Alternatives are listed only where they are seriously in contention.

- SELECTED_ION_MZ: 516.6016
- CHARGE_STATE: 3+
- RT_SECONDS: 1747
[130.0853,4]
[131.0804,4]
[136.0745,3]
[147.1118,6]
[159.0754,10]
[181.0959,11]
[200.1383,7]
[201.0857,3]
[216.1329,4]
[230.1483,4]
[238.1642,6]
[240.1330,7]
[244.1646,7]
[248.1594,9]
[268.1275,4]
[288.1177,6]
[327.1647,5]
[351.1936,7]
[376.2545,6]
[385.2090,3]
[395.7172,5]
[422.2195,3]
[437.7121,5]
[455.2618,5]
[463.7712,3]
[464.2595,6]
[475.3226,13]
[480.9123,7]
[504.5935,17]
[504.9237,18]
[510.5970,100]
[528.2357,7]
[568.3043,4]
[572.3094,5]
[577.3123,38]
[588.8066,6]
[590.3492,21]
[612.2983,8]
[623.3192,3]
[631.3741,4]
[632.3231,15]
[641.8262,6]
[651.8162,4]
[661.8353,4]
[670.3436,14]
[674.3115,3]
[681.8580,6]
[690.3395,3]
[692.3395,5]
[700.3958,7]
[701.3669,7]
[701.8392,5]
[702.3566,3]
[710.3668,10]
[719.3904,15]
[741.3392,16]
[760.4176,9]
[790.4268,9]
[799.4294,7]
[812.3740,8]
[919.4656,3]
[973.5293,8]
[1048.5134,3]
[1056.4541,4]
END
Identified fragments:
147.1118  y1
248.1594  y2
376.2545  y3
475.3226  y4
238.1642  y4(2+)
590.3492  y5
719.3904  y6
790.4268  y7
395.7172  y7(2+)
919.4656  y8
1048.5134  y9
588.8066  y10(2+)
632.3231  y11(2+)
681.8580  y12(2+)
710.3668  y13(2+)
130.0853  y1-NH3
230.1483  y2-H2O
702.3566  y6-NH3
351.1936  y6-H2O(2+)
623.3192  y11-H2O(2+)
701.3669  y13-H2O(2+)
268.1275  b3-NH3
612.2983  b6-NH3
741.3392  b7-NH3
812.3740  b8-NH3
1056.4541  b10-NH3
528.2357  b10-H2O(2+)
692.3395  b13-H2O(2+)
510.5970  precursor-H2O(3+)
201.0857  internal-EA
216.1329  internal-SK
Top candidate: QGVSKEEAEDVKTK
Estimated confidence: very strong
Mods: none; Calculated monoisotopic mass: 1546.7839 Da; Precursor error: -0.6 ppm; Source protein: Large ribosomal subunit protein bL12 (rplL, A0A3E2V0Z2); Protein positions: 100-113

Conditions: Sample conditions: material: cell lysate; treatment: vehicle (DMSO); time: 4 h. Cleavage enzyme: trypsin. For these measurements the instrument was Orbitrap Fusion.